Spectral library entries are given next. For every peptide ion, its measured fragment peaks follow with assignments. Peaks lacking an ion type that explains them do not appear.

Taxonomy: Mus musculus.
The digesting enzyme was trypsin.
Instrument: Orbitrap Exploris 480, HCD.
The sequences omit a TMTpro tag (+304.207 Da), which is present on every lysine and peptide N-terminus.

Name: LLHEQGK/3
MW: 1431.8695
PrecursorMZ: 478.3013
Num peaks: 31
223.157 2 internal LH-CO
226.165 2 y1++
239.116 3 internal HE-CO
249.100 4 internal HE-H2O
251.152 4 internal LH
254.676 2 y2++
267.111 7 internal HE
305.216 10 intact tag
334.727 17 b3++
377.159 2 internal HEQ-H2O
380.195 3 internal LHE
390.306 7 a1+
395.170 2 internal HEQ
399.249 6 b4++
418.301 54 b1+
451.323 9 y1+
451.757 6 y5++
463.278 3 b5++
503.391 8 a2+
508.304 3 y6++
508.345 39 y2+
531.387 100 b2+
618.394 4 y3-H2O+
619.378 11 y3-NH3+
636.405 19 y3+
640.452 6 a3+
668.447 10 b3+
747.437 3 y4-H2O+
765.448 12 y4+
797.489 4 b4+
902.509 4 y5+
Posterior probability: 99%

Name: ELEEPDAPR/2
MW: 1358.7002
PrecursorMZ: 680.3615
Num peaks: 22
158.094 6 y1-NH3+
169.098 5 internal AP
175.120 33 y1+
213.089 8 internal PD
255.147 29 y2-NH3+
272.174 23 y2+
305.216 9 intact tag
326.185 7 y3-NH3+
343.211 100 y3+
434.260 17 b1+
538.266 6 y5-NH3+
547.345 9 b2+
555.292 41 y5+
671.851 4 precursor-NH3++
676.389 18 b3+
684.335 17 y6+
777.438 5 a4+
805.433 25 b4+
813.380 4 y7+
926.463 14 y8+
1017.514 24 b6+
1088.550 6 b7+
Posterior probability: 99%

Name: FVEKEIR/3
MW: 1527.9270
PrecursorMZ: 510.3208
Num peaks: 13
120.082 45 Imm-F
157.109 8 y1-H2O+
158.094 17 y1-NH3+
175.120 100 y1+
288.205 95 y2+
305.216 59 intact tag
425.280 9 y4++
452.286 24 b1+
551.356 11 b2+
556.855 17 b4++
621.377 49 b5++
680.398 21 b3+
1077.668 14 y6+
Posterior probability: 99%